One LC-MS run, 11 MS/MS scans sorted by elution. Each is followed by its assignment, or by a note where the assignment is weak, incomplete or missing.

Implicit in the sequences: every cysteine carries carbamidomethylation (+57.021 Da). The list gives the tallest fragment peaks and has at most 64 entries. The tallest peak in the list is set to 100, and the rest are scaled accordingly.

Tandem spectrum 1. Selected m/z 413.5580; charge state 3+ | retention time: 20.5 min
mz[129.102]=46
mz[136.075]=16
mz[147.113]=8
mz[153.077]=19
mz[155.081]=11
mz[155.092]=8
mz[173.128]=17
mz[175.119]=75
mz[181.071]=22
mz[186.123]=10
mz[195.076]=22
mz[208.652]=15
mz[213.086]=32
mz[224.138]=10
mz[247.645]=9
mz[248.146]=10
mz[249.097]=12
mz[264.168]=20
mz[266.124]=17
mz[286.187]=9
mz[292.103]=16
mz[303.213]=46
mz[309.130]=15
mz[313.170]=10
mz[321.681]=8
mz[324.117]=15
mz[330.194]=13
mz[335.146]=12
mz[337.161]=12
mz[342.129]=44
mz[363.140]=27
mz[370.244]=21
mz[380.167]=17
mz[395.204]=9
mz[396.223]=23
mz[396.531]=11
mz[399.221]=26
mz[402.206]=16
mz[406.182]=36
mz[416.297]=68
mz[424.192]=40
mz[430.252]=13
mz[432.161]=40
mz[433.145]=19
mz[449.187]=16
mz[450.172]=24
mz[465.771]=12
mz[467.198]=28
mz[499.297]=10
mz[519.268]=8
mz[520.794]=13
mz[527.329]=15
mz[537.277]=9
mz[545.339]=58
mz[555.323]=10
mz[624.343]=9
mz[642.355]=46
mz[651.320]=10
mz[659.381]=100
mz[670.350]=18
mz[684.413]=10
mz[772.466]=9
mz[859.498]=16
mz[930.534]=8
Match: (carb)-HQASINELKR (0.99)
Peak annotations: 153.077 -> a1 | 175.119 -> y1 | 181.071 -> b1 | 208.652 -> y3(2+) | 264.168 -> y4-18(2+) | 286.187 -> y2-17 | 292.103 -> b2-17 | 303.213 -> y2 | 309.130 -> b2 | 321.681 -> y5-17(2+) | 330.194 -> y5(2+) | 363.140 -> b3-17 | 380.167 -> b3 | 416.297 -> y3 | 430.252 -> y7(2+) | 449.187 -> b4-18 | 450.172 -> b4-17 | 465.771 -> y8(2+) | 467.198 -> b4 | 520.794 -> y9-18(2+) | 527.329 -> y4-18 | 545.339 -> y4 | 642.355 -> y5-17 | 659.381 -> y5 | 772.466 -> y6 | 859.498 -> y7 | 930.534 -> y8

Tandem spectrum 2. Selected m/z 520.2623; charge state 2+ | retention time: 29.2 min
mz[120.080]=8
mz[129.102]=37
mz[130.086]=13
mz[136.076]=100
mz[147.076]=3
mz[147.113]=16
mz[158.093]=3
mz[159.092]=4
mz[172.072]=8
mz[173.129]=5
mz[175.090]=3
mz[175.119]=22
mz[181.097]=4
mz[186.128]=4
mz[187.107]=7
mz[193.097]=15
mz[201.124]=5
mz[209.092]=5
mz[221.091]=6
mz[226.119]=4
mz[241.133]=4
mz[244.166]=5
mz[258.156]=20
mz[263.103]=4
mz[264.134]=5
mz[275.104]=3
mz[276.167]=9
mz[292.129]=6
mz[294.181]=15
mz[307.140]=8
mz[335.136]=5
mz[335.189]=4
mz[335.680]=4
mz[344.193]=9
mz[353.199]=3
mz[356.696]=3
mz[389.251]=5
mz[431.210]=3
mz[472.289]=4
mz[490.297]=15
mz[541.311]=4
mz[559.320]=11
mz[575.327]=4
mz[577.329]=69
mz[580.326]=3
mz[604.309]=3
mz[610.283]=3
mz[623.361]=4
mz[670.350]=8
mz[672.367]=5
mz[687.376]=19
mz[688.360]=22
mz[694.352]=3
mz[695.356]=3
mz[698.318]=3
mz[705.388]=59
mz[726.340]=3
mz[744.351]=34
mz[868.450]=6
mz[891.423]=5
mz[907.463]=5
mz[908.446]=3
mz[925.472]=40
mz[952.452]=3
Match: (carb)-AGYQSTLTR (0.99)
Peak annotations: 136.076 -> immonium Y | 158.093 -> y1-17 | 172.072 -> b2 | 175.119 -> y1 | 193.097 -> GY-28 internal | 221.091 -> GY internal | 258.156 -> y2-18 | 264.134 -> YQ-28 internal | 276.167 -> y2 | 292.129 -> YQ internal | 307.140 -> a3 | 335.136 -> b3 | 344.193 -> y6-18(2+) | 353.199 -> y6(2+) | 389.251 -> y3 | 472.289 -> y4-18 | 490.297 -> y4 | 559.320 -> y5-18 | 577.329 -> y5 | 687.376 -> y6-18 | 688.360 -> y6-17 | 705.388 -> y6 | 868.450 -> y7 | 907.463 -> y8-18 | 908.446 -> y8-17 | 925.472 -> y8

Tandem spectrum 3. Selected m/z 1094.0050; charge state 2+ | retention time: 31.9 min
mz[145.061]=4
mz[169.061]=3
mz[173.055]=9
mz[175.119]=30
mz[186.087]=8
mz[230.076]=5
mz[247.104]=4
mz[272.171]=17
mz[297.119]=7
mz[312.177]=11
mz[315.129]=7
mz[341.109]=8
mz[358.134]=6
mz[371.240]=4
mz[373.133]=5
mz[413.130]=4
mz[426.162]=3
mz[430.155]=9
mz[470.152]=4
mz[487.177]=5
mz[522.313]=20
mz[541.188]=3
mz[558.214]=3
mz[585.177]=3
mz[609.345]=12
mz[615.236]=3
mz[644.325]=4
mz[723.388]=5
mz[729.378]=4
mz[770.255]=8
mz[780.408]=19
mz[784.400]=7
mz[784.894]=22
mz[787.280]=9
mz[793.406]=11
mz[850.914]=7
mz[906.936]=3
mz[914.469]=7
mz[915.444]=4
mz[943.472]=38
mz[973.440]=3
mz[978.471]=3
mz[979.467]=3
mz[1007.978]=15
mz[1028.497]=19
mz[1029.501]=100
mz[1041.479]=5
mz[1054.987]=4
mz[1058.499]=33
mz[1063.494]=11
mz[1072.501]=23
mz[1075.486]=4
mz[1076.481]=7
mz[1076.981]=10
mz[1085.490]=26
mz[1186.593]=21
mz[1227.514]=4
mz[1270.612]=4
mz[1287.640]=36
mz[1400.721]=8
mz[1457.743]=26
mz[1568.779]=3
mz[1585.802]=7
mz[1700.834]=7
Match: (carb)-EGQEDQGLTKDYGNSPLHR (0.99)
Peak annotations: 145.061 -> a1 | 173.055 -> b1 | 175.119 -> y1 | 186.087 -> GQ internal | 230.076 -> b2 | 297.119 -> GQE-18 internal | 312.177 -> y2 | 315.129 -> GQE internal | 341.109 -> b3-17 | 358.134 -> b3 | 373.133 -> QED internal | 430.155 -> GQED internal | 470.152 -> b4-17 | 487.177 -> b4 | 522.313 -> y4 | 585.177 -> b5-17 | 609.345 -> y5 | 644.325 -> y11(2+) | 723.388 -> y6 | 729.378 -> y13(2+) | 770.255 -> b7-17 | 780.408 -> y7 | 784.400 -> y14-18(2+) | 784.894 -> y14-17(2+) | 787.280 -> b7 | 793.406 -> y14(2+) | 850.914 -> y15(2+) | 915.444 -> y16(2+) | 943.472 -> y8 | 979.467 -> y17(2+) | 1007.978 -> y18(2+) | 1041.479 -> y9-17 | 1058.499 -> y9 | 1085.490 -> prec-17(2+) | 1186.593 -> y10 | 1227.514 -> b11-17 | 1270.612 -> y11-17 | 1287.640 -> y11 | 1400.721 -> y12 | 1457.743 -> y13 | 1568.779 -> y14-17 | 1585.802 -> y14 | 1700.834 -> y15

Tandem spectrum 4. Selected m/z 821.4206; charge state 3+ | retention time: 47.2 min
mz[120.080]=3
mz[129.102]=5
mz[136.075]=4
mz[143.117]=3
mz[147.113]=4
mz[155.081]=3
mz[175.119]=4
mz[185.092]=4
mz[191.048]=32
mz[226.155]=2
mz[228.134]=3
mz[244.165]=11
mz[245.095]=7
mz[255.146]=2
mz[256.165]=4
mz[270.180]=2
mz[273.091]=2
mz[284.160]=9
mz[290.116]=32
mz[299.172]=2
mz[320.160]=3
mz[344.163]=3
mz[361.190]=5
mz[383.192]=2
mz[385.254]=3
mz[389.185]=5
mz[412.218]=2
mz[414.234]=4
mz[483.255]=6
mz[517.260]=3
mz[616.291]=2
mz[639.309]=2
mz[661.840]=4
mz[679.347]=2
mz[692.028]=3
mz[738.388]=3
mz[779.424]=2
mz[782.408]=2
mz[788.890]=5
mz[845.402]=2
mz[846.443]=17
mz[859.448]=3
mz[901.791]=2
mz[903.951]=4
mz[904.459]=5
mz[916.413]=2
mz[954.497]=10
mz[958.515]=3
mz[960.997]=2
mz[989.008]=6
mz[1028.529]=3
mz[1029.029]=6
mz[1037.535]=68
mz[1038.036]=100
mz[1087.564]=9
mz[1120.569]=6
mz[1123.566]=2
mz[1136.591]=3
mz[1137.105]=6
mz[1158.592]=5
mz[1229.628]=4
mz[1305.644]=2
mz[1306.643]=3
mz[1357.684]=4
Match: (carb)-M(ox)VVPGLDGAQIPRDPSQQELPR (0.99)
Peak annotations: 155.081 -> PG internal | 175.119 -> y1 | 185.092 -> PS internal | 191.048 -> b1 | 255.146 -> y2-17 | 290.116 -> b2 | 361.190 -> a3 | 383.192 -> PGLD internal | 385.254 -> y3 | 389.185 -> b3 | 661.840 -> y11(2+) | 692.028 -> y19(3+) | 782.408 -> y13(2+) | 846.443 -> y15(2+) | 903.951 -> y16(2+) | 904.459 -> y16(2+) isotope | 954.497 -> y8 | 989.008 -> y18(2+) | 1028.529 -> y19-18(2+) | 1029.029 -> y19-17(2+) | 1037.535 -> y19(2+) | 1038.036 -> y19(2+) isotope | 1305.644 -> y11-17 | 1306.643 -> y11-17 isotope

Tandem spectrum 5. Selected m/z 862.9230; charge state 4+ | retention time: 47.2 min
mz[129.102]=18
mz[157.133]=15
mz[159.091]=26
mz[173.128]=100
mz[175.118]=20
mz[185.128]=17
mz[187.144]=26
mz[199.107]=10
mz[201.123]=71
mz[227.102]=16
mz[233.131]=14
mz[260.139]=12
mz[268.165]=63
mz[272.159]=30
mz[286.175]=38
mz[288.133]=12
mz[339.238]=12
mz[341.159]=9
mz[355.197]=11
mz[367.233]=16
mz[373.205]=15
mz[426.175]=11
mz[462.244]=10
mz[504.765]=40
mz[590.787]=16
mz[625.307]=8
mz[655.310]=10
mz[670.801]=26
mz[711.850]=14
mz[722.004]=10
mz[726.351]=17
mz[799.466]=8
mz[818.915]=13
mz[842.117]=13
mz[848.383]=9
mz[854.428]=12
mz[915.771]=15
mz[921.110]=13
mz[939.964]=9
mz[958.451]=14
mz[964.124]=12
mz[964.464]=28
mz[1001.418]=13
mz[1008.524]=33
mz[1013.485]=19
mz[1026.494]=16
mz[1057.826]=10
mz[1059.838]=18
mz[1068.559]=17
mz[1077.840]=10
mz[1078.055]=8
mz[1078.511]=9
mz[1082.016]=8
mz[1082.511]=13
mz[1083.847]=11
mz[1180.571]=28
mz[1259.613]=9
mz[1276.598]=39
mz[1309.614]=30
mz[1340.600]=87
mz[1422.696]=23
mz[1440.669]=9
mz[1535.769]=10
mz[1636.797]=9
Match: SLATWENENKIHCTQTLLEGDGPKTYWTR (0.99)
Peak annotations: 157.133 -> LA-28 internal | 159.091 -> immonium W | 173.128 -> a2 | 175.118 -> y1 | 185.128 -> LA internal | 201.123 -> b2 | 260.139 -> TW-28 internal | 268.165 -> LAT-18 internal | 272.159 -> b3 | 286.175 -> LAT internal | 288.133 -> TW internal | 355.197 -> b4-18 | 373.205 -> b4 | 462.244 -> y3 | 504.765 -> y8(2+) | 590.787 -> y10(2+) | 625.307 -> y4 | 655.310 -> y11(2+) | 711.850 -> y12(2+) | 726.351 -> y5 | 818.915 -> y14(2+) | 921.110 -> y23(3+) | 964.124 -> y24(3+) | 964.464 -> y24(3+) isotope | 1008.524 -> y8 | 1013.485 -> y17(2+) | 1059.838 -> y26(3+) | 1082.016 -> y18(2+) | 1082.511 -> y18(2+) isotope | 1180.571 -> y10 | 1259.613 -> y21(2+) | 1309.614 -> y11 | 1422.696 -> y12 | 1535.769 -> y13

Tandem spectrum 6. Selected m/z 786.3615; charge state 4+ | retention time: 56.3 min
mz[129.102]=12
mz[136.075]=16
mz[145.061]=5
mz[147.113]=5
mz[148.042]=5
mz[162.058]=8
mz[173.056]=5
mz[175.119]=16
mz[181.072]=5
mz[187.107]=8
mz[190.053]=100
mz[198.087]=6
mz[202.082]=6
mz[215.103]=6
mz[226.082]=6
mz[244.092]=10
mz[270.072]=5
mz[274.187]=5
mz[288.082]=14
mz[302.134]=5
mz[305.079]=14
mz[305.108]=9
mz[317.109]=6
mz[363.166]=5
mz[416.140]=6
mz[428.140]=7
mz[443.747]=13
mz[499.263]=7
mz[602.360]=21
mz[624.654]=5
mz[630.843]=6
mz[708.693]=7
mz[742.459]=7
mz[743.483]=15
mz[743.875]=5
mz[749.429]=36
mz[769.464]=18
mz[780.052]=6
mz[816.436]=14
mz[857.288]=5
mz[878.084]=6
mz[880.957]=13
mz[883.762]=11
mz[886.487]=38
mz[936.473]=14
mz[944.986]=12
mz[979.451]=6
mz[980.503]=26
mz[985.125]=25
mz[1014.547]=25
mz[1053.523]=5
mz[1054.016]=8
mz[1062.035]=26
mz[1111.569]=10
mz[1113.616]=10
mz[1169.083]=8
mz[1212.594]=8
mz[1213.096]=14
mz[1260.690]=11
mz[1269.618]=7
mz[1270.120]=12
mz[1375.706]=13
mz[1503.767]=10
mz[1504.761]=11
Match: (carb)-M(ox)NGDQNSDVYAQEKQDFVQHFSQIVR (0.99)
Peak annotations: 136.075 -> immonium Y | 145.061 -> GD-28 internal | 173.056 -> GD internal | 175.119 -> y1 | 187.107 -> DV-28 internal | 202.082 -> NS internal | 215.103 -> DV internal | 244.092 -> DQ internal | 274.187 -> y2 | 302.134 -> SDV internal | 317.109 -> NSD internal | 363.166 -> YAQ internal | 443.747 -> y7(2+) | 499.263 -> y8-17(2+) | 602.360 -> y5 | 630.843 -> y10(2+) | 743.875 -> y12-17(2+) | 749.429 -> y6 | 816.436 -> y13(2+) | 880.957 -> y14(2+) | 886.487 -> y7 | 936.473 -> y15-17(2+) | 944.986 -> y15(2+) | 980.503 -> y16(2+) | 1014.547 -> y8 | 1053.523 -> y17-17(2+) | 1054.016 -> y17-17(2+) isotope | 1062.035 -> y17(2+) | 1111.569 -> y18(2+) | 1113.616 -> y9 | 1169.083 -> y19(2+) | 1212.594 -> y20(2+) | 1213.096 -> y20(2+) isotope | 1260.690 -> y10 | 1269.618 -> y21(2+) | 1270.120 -> y21(2+) isotope | 1375.706 -> y11 | 1503.767 -> y12 | 1504.761 -> y12 isotope

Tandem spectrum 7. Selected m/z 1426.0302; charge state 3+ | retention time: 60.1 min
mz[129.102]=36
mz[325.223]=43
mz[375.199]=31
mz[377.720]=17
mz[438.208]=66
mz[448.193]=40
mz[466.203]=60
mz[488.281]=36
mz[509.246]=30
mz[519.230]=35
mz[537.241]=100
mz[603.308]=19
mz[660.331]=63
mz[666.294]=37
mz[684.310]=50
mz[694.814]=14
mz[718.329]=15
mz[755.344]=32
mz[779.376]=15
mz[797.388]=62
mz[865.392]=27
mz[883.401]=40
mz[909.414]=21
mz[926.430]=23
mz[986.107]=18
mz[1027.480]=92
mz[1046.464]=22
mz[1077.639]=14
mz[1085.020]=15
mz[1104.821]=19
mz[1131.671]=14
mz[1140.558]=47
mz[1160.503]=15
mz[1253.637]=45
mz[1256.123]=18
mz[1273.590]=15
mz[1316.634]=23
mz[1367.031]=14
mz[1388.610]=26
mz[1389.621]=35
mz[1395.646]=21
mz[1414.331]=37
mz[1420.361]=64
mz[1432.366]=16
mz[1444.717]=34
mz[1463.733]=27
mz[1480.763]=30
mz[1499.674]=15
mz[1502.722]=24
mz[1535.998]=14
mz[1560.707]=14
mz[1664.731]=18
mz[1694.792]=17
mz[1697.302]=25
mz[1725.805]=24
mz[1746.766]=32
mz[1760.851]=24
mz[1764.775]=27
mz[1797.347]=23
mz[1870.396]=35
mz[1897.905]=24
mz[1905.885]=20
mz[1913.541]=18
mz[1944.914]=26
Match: EGAAHAFAQYNLDQFTPVKIEGYEDQVLITEHGDLGNGK isolated at M+1 (0.80); else EGAAHAFAQYNLDQ(deam)FTPVKIEGYEDQVLITEHGDLGNGK (0.10)
The 1 Da shift has two readings: isotope or deamidation.
Peak annotations (top candidate): 129.102 -> y1-18 | 325.223 -> PVK internal | 375.199 -> y4 | 438.208 -> a5 | 448.193 -> b5-18 | 466.203 -> b5 | 488.281 -> y5 | 509.246 -> a6 | 519.230 -> b6-18 | 537.241 -> b6 | 603.308 -> y6 | 660.331 -> y7 | 666.294 -> b7-18 | 684.310 -> b7 | 694.814 -> b13(2+) | 755.344 -> b8 | 779.376 -> y8-18 | 797.388 -> y8 | 865.392 -> b9-18 | 883.401 -> b9 | 909.414 -> y9-17 | 926.430 -> y9 | 1027.480 -> y10 | 1046.464 -> b10 | 1085.020 -> y20-18(2+) | 1140.558 -> y11 | 1160.503 -> b11 | 1253.637 -> y12 | 1256.123 -> y23(2+) | 1273.590 -> b12 | 1388.610 -> b13 | 1389.621 -> b25-17(2+) | 1463.733 -> y14-17 | 1480.763 -> y14 | 1499.674 -> b14-17 | 1502.722 -> b27-18(2+) | 1746.766 -> b16-18 | 1760.851 -> y31(2+) | 1764.775 -> b16 | 1944.914 -> y18

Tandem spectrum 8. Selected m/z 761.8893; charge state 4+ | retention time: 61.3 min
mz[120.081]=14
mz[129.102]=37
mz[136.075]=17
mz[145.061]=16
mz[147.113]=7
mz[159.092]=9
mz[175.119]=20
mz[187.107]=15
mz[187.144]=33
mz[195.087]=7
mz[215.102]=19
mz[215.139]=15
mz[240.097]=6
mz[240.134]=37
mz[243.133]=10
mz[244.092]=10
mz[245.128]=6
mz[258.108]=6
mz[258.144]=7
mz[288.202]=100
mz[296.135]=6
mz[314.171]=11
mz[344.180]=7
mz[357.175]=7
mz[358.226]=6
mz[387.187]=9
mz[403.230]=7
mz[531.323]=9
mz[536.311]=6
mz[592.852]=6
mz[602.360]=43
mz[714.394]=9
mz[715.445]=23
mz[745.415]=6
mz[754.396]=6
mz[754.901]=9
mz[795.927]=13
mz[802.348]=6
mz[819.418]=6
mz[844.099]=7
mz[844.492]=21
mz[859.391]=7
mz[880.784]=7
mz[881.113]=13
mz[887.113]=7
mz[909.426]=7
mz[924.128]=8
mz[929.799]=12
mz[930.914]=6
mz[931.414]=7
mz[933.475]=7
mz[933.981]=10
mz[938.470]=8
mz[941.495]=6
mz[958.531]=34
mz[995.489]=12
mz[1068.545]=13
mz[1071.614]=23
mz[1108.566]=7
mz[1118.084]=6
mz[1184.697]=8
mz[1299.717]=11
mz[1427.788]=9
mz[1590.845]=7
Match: (carb)-TLEQTGHVSSENKYQDILNEIAKDIR (0.99)
Peak annotations: 136.075 -> immonium Y | 145.061 -> b1 | 175.119 -> y1 | 187.107 -> VS internal | 195.087 -> GH internal | 215.139 -> LE-28 internal | 240.097 -> EQ-18 internal | 240.134 -> b2-18 | 243.133 -> LE internal | 244.092 -> EN internal | 258.108 -> EQ internal | 258.144 -> b2 | 288.202 -> y2 | 296.135 -> TGH internal | 314.171 -> EIA internal | 357.175 -> QDI internal | 358.226 -> y6(2+) | 387.187 -> b3 | 403.230 -> y3 | 531.323 -> y4 | 536.311 -> y9(2+) | 592.852 -> y10(2+) | 602.360 -> y5 | 714.394 -> y12(2+) | 715.445 -> y6 | 795.927 -> y13(2+) | 844.099 -> y22(3+) | 844.492 -> y7 | 929.799 -> y24(3+) | 930.914 -> b16(2+) | 931.414 -> b16(2+) isotope | 941.495 -> y8-17 | 958.531 -> y8 | 1068.545 -> y18(2+) | 1071.614 -> y9 | 1118.084 -> y19(2+) | 1184.697 -> y10 | 1299.717 -> y11 | 1427.788 -> y12 | 1590.845 -> y13

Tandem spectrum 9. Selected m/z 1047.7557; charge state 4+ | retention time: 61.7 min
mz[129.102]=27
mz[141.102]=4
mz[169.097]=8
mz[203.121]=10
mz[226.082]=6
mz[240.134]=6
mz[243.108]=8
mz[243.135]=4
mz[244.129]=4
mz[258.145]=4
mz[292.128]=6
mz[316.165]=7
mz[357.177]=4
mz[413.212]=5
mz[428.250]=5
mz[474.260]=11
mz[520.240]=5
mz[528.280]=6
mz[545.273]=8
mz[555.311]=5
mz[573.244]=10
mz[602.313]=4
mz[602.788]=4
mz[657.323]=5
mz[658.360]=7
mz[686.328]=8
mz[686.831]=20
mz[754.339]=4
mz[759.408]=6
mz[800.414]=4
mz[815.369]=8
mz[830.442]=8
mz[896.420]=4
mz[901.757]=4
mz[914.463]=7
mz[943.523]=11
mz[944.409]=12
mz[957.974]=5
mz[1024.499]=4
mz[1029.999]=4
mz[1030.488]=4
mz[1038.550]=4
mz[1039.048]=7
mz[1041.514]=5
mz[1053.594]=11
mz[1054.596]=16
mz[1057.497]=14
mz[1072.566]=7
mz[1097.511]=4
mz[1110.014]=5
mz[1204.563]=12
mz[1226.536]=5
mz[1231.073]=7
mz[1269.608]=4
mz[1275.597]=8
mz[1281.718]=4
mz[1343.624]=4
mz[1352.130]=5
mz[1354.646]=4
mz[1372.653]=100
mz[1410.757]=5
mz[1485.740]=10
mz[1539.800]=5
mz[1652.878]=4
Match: MVKDALTAIEKPTGDEQSSGCLENQLPAFLEELCHEK (0.99)
Peak annotations: 129.102 -> y1-18 | 141.102 -> PA-28 internal | 169.097 -> PA internal | 203.121 -> a2 | 243.108 -> NQ internal | 243.135 -> IE internal | 244.129 -> KD internal | 258.145 -> y2-18 | 316.165 -> PAF internal | 357.177 -> LEN internal | 413.212 -> y3 | 428.250 -> KDAL internal | 520.240 -> y8-18(2+) | 528.280 -> b10-17(2+) | 545.273 -> b5 | 573.244 -> y4 | 602.788 -> y9(2+) | 657.323 -> y16(3+) | 658.360 -> b6 | 686.328 -> y5 | 686.831 -> y11(2+) | 759.408 -> b7 | 815.369 -> y6 | 830.442 -> b8 | 901.757 -> b25(3+) | 914.463 -> b17(2+) | 943.523 -> b9 | 944.409 -> y7 | 957.974 -> b18(2+) | 1029.999 -> b20(2+) | 1057.497 -> y8 | 1072.566 -> b10 | 1110.014 -> b21(2+) | 1204.563 -> y9 | 1231.073 -> b23(2+) | 1275.597 -> y10 | 1343.624 -> b25-17(2+) | 1352.130 -> b25(2+) | 1354.646 -> y11-18 | 1372.653 -> y11 | 1485.740 -> y12

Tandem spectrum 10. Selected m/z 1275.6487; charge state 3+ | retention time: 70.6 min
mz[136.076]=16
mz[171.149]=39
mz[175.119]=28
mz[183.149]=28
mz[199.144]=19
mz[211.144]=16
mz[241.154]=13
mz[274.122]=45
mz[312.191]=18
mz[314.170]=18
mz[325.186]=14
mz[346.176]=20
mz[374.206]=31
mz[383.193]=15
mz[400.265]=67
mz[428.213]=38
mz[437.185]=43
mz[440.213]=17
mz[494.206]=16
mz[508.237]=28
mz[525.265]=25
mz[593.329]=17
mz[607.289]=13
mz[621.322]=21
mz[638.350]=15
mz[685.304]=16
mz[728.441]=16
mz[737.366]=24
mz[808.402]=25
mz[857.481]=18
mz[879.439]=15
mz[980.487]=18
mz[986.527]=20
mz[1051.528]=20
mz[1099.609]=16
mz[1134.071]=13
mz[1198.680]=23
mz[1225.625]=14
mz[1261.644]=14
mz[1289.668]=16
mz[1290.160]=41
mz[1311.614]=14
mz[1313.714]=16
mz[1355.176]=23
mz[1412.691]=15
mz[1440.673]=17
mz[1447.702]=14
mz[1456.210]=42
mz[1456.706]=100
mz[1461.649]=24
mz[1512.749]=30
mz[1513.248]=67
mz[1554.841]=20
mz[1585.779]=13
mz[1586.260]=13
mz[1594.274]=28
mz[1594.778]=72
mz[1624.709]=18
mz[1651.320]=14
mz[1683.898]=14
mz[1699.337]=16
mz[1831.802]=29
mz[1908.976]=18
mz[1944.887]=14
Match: VVDNPIYLSDMGAALTGAESHELQDVLEETNIPKR (0.90)
Peak annotations: 136.076 -> immonium Y | 171.149 -> a2 | 175.119 -> y1 | 183.149 -> PI-28 internal | 199.144 -> b2 | 211.144 -> PI internal | 314.170 -> b3 | 325.186 -> NPI internal | 374.206 -> PIY internal | 400.265 -> y3 | 428.213 -> b4 | 440.213 -> DNPI internal | 508.237 -> b5-17 | 525.265 -> b5 | 621.322 -> b6-17 | 638.350 -> b6 | 728.441 -> y6 | 857.481 -> y7 | 986.527 -> y8 | 1099.609 -> y9 | 1198.680 -> y10 | 1225.625 -> y22(2+) | 1289.668 -> y24(2+) | 1290.160 -> y24(2+) isotope | 1313.714 -> y11 | 1355.176 -> y25(2+) | 1412.691 -> y26(2+) | 1447.702 -> y27-17(2+) | 1456.210 -> y27(2+) | 1456.706 -> y27(2+) isotope | 1512.749 -> y28(2+) | 1513.248 -> y28(2+) isotope | 1554.841 -> y13 | 1585.779 -> y29-17(2+) | 1594.274 -> y29(2+) | 1594.778 -> y29(2+) isotope | 1683.898 -> y14 | 1699.337 -> y31(2+)

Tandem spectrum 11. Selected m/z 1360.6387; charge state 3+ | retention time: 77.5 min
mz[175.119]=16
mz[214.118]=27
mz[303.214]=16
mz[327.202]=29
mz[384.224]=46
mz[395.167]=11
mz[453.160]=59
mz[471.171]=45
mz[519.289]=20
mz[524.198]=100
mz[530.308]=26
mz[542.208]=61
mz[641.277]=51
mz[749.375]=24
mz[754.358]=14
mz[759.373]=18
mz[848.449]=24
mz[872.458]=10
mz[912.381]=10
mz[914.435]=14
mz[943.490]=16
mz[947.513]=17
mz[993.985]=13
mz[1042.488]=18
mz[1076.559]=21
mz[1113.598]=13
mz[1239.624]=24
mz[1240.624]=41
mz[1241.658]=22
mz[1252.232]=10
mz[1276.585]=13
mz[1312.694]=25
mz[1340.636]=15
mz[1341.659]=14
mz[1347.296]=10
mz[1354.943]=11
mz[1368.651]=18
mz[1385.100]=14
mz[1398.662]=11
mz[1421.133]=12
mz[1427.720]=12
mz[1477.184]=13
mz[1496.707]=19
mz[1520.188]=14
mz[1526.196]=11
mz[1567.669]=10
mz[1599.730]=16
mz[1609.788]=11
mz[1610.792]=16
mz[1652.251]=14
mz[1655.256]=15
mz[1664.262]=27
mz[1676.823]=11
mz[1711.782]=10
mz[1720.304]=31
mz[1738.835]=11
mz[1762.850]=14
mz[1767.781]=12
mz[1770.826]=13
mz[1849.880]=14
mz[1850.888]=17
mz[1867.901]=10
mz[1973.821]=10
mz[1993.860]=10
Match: (pyro)-QEETAVLEEDSADWEKELQQELQEYEVVTESEKR (0.99)
Peak annotations: 175.119 -> y1 | 303.214 -> y2 | 453.160 -> b4-18 | 471.171 -> b4 | 519.289 -> y4 | 524.198 -> b5-18 | 542.208 -> b5 | 641.277 -> b6 | 749.375 -> y6 | 754.358 -> b7 | 848.449 -> y7 | 947.513 -> y8 | 1076.559 -> y9 | 1239.624 -> y10 | 1340.636 -> y21(2+) | 1354.943 -> prec-17(3+) | 1368.651 -> y11 | 1421.133 -> b24(2+) | 1477.184 -> y24(2+) | 1496.707 -> y12 | 1526.196 -> y25-17(2+) | 1609.788 -> y13 | 1610.792 -> y13 isotope | 1655.256 -> y27-17(2+) | 1711.782 -> y28-17(2+) | 1720.304 -> y28(2+) | 1738.835 -> y14 | 1849.880 -> y15-17 | 1850.888 -> y15-17 isotope

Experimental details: This one is from Homo sapiens. Conditions of this sample: clinical group: histologically normal; time: fetal; material: testis; extract: basic reversed-phase peptide fractionation; method: basic reversed-phase fractionation, LTQ Orbitrap Elite; fraction: 11. The proteins underwent trypsin digestion. Fragmented by HCD.